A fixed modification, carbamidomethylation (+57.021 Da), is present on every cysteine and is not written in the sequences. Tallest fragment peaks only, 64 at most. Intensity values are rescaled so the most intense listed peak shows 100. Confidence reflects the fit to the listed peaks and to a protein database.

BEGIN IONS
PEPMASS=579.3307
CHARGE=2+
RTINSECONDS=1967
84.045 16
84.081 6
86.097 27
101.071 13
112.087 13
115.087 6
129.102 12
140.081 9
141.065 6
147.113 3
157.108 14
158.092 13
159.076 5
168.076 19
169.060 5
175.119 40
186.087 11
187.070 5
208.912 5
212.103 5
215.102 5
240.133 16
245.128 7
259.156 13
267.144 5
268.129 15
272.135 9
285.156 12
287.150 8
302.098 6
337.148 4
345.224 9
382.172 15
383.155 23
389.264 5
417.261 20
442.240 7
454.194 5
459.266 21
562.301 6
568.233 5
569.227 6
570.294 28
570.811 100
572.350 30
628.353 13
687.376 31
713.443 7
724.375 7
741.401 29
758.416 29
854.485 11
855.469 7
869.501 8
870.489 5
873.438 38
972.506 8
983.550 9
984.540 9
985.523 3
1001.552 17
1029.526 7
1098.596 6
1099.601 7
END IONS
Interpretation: RFLPNLQNR
Conf.: 0.99
PTMs: none
Theoretical neutral mass: 1156.6465 Da
Mass error: +0.3 ppm
Matched intensity: 43%
Explained peaks: {"Q-NH3 immonium": 84.045, "L/I immonium": 86.097, "Q immonium": 101.071, "R-NH3 immonium": 112.087, "y1-H2O": 157.108, "y1-NH3": 158.092, "y1": 175.119, "y2-NH3": 272.135, "b2-NH3": 287.150, "a3": 389.264, "b3": 417.261, "p-NH3 2+": 570.811, "b5": 628.353, "y6-NH3": 724.375, "y6": 741.401, "y7": 854.485, "b7": 869.501, "b8": 983.550, "y8": 1001.552}
Looks chimeric with: QGVDADINGLR [z=2] - b2 186.087, b3 285.156, y3 345.224, y4 459.266, y5 572.350, y6 687.376, y7 758.416, y8 873.438, y9 972.506

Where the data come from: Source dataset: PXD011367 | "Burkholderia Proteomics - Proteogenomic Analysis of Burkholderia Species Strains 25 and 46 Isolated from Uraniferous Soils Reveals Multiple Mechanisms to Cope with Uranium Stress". The sample analysed here came from Burkholderia sp. H5.7(2011). The sample: strain: SRS-46; genome: SAMN08567954; material: cells; treatment: untreated (no uranium); dose: 0 µM uranium; time: 1 day; medium: 4 M medium with 0.04% yeast extract. Protease for the digest: trypsin. What were the spectra measured on? Q Exactive.